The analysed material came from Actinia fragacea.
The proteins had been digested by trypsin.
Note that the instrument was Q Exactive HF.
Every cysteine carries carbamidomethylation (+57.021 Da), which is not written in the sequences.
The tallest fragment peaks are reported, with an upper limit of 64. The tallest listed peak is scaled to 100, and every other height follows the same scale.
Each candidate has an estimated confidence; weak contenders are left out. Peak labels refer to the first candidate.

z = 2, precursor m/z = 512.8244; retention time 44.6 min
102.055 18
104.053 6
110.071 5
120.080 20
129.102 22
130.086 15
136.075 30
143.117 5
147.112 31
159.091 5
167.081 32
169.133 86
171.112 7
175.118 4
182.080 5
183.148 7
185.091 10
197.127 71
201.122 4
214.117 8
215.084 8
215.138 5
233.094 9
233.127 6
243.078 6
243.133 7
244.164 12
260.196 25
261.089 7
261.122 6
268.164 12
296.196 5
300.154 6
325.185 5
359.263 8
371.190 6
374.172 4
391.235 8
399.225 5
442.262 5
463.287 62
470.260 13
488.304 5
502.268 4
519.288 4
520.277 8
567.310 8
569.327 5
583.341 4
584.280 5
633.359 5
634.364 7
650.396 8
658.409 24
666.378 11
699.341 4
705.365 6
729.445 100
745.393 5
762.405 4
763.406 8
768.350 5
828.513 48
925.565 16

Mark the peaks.
m/z 729.445: y7
m/z 169.133: a2
m/z 197.127: b2
m/z 463.287: y9 2+
m/z 828.513: y8
m/z 147.112: y1
m/z 260.196: y2
m/z 658.409: y6
m/z 129.102: y1-H2O
m/z 102.055: Imm-E
m/z 925.565: y9
m/z 130.086: y1-NH3
m/z 268.164: internal PVA
m/z 666.378: b7
m/z 359.263: y3
m/z 567.310: internal PVAGIE
m/z 243.133: internal IE
m/z 171.112: internal VA
m/z 300.154: internal GIE
m/z 371.190: internal AGIE
m/z 215.138: internal IE-CO
m/z 296.196: b3
m/z 143.117: internal VA-CO
m/z 488.304: y4
m/z 325.185: internal PVAG

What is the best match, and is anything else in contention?
#1 VPVAGIEVLK 0.99
Likely also present: EMEIEMLK [z=2] - b2 261.089, y3 391.235, y4 520.277, y5 633.359, y6 762.405